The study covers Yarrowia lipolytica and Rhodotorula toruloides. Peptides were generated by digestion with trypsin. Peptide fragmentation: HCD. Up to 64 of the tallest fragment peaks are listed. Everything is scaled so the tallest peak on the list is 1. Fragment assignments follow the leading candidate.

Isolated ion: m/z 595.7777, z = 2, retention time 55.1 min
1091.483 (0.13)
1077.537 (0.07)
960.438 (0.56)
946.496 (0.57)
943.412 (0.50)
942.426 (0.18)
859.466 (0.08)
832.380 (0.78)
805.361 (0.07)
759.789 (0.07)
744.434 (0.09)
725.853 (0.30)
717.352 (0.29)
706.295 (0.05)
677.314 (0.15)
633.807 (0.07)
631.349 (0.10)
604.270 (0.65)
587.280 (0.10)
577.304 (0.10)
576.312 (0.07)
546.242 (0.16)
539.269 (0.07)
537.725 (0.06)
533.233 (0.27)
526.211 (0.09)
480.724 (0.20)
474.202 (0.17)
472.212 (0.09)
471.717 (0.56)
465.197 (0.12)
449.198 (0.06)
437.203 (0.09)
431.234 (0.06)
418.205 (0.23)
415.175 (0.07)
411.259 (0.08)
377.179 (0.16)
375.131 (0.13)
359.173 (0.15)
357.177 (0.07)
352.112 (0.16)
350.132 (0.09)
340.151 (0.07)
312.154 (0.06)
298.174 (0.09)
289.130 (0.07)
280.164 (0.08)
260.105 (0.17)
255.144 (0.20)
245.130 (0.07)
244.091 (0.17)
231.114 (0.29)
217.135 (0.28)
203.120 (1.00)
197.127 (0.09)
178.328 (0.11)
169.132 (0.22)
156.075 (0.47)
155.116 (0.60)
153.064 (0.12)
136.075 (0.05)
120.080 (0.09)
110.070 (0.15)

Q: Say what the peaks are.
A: 156.08 (y1 +H), 255.14 (y2 +V), 418.21 (y3 +Y), 533.23 (y4 +D), 604.27 (y5 +A), 717.35 (y6 +I), 832.38 (y7 +D), 960.44 (y8 +Q), 480.72 (y8++), 1091.48 (y9 +M), 546.24 (y9++), 231.11 (b2 +VM), 359.17 (b3 +Q), 474.20 (b4 +D), 587.28 (b5 +I), 942.43 (y8-H2O), 943.41 (y8-NH3), 471.72 (y8-H2O++), 472.21 (y8-NH3++), 537.73 (y9-NH3++), 203.12 (a2), 244.09 (internal QD), 260.11 (internal MQ), 350.13 (internal ADY), 357.18 (internal QDI), 375.13 (internal MQD), 449.20 (internal ADYV), 110.07 (immonium H), 136.08 (immonium Y)

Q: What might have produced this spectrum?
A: VMQDIADYVH
Conf.: 0.99

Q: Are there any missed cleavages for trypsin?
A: No missed sites.

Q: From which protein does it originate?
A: RHTO0S14e03554g1_1 (RHTO0S_14e03554g, A0A061BBU3, Rhodotorula toruloides), residues 78 to 87 (not unique: other genes encoding it, 2).

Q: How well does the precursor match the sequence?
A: The theoretical value, m/z 595.7792, yields a relative error of -2.4 ppm.